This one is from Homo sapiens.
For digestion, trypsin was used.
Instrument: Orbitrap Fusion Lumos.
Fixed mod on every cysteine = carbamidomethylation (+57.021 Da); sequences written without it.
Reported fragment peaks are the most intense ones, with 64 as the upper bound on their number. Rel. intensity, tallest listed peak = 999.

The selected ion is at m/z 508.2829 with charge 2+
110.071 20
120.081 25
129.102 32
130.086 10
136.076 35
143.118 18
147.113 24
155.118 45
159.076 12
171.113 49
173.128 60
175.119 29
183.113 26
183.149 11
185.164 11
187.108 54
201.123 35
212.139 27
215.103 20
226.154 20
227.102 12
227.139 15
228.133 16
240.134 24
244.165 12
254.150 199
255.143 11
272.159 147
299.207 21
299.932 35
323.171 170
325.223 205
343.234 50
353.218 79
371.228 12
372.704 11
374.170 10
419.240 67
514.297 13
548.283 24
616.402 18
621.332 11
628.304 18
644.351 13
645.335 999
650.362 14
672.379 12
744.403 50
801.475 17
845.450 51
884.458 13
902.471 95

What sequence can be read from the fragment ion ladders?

Precursor (2+) at m/z 508.2829: neutral mass 1014.551 Da.

y series, reading in from the C-terminus, initial value water plus a proton (19.018):
y1 175.119: +156.101 = R
y3 419.240: +244.121 = maybe F + P, or L/I + M; order not shown
y4 548.283: +129.043 = tentatively E
y5 645.335: +97.052 = P
y7 845.450: +200.115 = maybe L/I + S, or T + V; order not shown
y8 902.471: +57.021 = G
How far from the last y ion to MH+? 113.09 = L/I

From the N-terminus, the b series, with one proton (1.007) as its origin:
b2 171.113: +170.106 = maybe A + V, or G + L/I; order not shown
b3 272.159: +101.046 = T
b4 371.228: +99.069 = V

Sequence with mass gaps: LGTVP[129.043][244.121]R. Mass does not tell L from I, so L stands for either.

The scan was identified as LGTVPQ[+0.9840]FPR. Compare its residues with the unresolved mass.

Q[+0.9840] weighs 129.043, for the gap of 129.043.
FP weighs 244.121, for the gap of 244.121.
Calculated mass 1014.550 Da; observed 1014.551 Da.

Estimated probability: 99%
Peaks accounted for: y1 (175.119) | y3 (419.240) | y4 (548.283) | y5 (645.335) | y5²⁺ (323.171) | y6²⁺ (372.704) | y7 (845.450) | y8 (902.471) | b2 (171.113) | b3 (272.159) | b4 (371.228) | y2-NH3 (255.143) | y5-NH3 (628.304) | y8-H2O (884.458) | b3-H2O (254.150) | b4-H2O (353.218) | a2 (143.118) | a3 (244.165) | a4 (343.234) | GT internal (159.076) | TV-CO internal (173.128) | TV-H2O internal (183.113) | TV internal (201.123) | PQ[+0.9840] internal (227.102) | PQ[+0.9840]F internal (374.170) | imm(F) (120.081)